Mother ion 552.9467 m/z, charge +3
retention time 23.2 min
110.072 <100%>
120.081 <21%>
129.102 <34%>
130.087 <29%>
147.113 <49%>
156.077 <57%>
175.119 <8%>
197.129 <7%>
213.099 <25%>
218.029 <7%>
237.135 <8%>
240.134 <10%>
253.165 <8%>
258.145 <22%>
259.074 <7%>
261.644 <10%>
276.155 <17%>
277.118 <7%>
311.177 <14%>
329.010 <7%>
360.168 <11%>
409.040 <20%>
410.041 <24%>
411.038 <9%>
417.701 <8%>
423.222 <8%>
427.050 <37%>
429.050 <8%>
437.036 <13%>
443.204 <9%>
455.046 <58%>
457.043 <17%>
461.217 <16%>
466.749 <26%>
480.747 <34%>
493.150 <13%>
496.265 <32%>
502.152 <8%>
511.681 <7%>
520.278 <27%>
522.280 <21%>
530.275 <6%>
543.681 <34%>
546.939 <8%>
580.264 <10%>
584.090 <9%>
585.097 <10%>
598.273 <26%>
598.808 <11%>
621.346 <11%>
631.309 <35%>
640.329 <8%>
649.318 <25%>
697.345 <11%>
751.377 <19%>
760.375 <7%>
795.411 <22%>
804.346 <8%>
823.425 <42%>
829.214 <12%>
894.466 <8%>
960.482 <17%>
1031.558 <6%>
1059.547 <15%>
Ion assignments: 110.072 (imm. H); 156.077 (y1); 823.425 (b7); 480.747 (b8^2+); 598.273 (y5); 213.099 (y2); 522.280 (b4); 120.081 (imm. F); 751.377 (b13^2+); 960.482 (b8); 461.217 (y4); 1059.547 (b9); 311.177 (b5^2+); 598.808 (b10^2+); 621.346 (b5); 360.168 (y3); 697.345 (y6); 261.644 (b4^2+); 580.264 (y5-H2O); 443.204 (y4-H2O); 237.135 (HV internal); 640.329 (b11-H2O^2+); 546.939 (precursor-H2O^3+); 417.701 (y7^2+); 253.165 (b2-NH3); 1031.558 (a9); 530.275 (b9^2+)
Putative peptide: LRHDVMAHVHTFGH, high, 99%
Modifications: none | Calculated monoisotopic mass: 1655.8103 Da | Precursor error: +4.8 ppm | Bonds covered: 9 of 13 | Protein: Adenylosuccinate lyase (ADSL, P30566) | Species: Homo sapiens | Measured neutral mass: 1655.818 Da | Specificity: one end was not made by the enzyme | Stretches of unproven order: L1-D4, M6-A7

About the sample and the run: organism=Homo sapiens. Proteins were cut into peptides with trypsin. Run on Q Exactive, fragmented with HCD.